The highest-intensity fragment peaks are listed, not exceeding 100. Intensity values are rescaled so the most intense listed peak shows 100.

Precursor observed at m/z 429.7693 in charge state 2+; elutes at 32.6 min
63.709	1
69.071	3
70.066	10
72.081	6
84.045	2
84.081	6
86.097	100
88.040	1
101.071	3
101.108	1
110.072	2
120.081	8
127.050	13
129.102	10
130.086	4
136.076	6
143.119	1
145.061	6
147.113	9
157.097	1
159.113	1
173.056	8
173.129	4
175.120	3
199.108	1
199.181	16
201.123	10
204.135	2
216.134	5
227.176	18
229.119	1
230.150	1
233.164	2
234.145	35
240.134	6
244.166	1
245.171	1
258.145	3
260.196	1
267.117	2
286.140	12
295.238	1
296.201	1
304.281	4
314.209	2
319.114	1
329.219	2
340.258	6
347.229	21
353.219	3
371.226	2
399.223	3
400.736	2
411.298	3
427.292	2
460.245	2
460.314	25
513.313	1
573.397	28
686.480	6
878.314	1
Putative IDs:
- GDILIISK [almost certain, 99%]
Calculated mass: 857.5222 Da; Precursor error: +2.1 ppm; Intensity explained: 78%; Backbone bonds with an ion: 6 of 7; Neutral mass: 857.524 Da
Fragment assignments: 86.097 Imm-L/I, 234.145 y2+, 573.397 y5+, 460.314 y4+, 347.229 y3+, 227.176 int IL, 199.181 int IL-CO, 286.140 b3+, 129.102 y1-H2O+, 201.123 int IS, 147.113 y1+, 173.056 b2+, 145.061 a2+, 340.258 int ILI, 686.480 y6+, 84.081 Imm-K-NH3, 216.134 y2-H2O+, 130.086 y1-NH3+, 173.129 int IS-CO, 258.145 a3+, 399.223 b4+, 427.292 int LIIS, 314.209 int IIS, 329.219 y3-H2O+, 229.119 int DI, 88.040 Imm-D, 101.108 Imm-K

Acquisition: Derived from Toxoplasma gondii GT1. Sample details: material: tachyzoites. Protein cleavage by trypsin. Analysis was carried out on Q Exactive.